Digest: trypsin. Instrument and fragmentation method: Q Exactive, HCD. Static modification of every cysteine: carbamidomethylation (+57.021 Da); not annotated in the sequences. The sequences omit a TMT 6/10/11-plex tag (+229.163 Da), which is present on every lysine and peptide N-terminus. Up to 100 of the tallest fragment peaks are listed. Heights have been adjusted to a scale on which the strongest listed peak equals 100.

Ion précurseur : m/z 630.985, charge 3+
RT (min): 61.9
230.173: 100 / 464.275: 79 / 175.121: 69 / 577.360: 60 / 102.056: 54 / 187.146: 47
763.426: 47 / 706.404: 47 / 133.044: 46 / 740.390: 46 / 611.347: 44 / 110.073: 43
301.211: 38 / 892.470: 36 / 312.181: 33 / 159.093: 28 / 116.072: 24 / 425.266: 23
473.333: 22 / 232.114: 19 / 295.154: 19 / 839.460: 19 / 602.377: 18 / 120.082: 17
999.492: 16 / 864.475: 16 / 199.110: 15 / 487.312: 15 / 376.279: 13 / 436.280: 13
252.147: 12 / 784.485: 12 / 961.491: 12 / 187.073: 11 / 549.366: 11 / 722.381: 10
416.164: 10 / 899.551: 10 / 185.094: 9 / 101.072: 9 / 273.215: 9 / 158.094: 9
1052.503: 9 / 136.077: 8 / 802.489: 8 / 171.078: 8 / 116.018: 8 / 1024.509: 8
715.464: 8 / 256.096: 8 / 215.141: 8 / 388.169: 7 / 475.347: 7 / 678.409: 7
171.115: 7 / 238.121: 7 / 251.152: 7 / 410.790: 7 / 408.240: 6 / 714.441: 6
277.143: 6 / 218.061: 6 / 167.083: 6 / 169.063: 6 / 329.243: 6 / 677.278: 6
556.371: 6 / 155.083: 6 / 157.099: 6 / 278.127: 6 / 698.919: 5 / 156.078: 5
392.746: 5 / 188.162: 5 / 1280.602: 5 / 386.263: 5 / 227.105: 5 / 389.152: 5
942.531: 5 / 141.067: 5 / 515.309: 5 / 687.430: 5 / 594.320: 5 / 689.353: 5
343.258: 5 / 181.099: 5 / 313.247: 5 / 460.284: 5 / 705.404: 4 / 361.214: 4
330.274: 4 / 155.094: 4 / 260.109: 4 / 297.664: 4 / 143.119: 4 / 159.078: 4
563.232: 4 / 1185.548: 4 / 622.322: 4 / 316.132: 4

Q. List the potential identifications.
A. AYLEGECVEWLHR
Match confidence: high, 90%

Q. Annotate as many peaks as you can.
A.
cleaved tag	230.173
b2+	464.275
y1+	175.121
b3+	577.360
imm(E)	102.056
b5+	763.426
b4+	706.404
imm(C(cam))	133.044
y5+	740.390
y4+	611.347
imm(H)	110.073
b1+	301.211
b6+	892.470
y2+	312.181
imm(W)	159.093
y3+	425.266
int CV-CO	232.114
y2-NH3+	295.154
y6+	839.460
y7+	999.492
a6+	864.475
a2+	436.280
int EG	187.073
a3+	549.366
y5-H2O+	722.381
a1+	273.215
y1-NH3+	158.094
b7+	1052.503
imm(Y)	136.077
a7+	1024.509
a4+	678.409
int LH	251.152
y3-NH3+	408.240
int EG-H2O	169.063
int ECV	389.152
y4-NH3+	594.320
int CV	260.109
y4-NH3++	297.664
int EG-CO	159.078
y9+	1185.548
int EW	316.132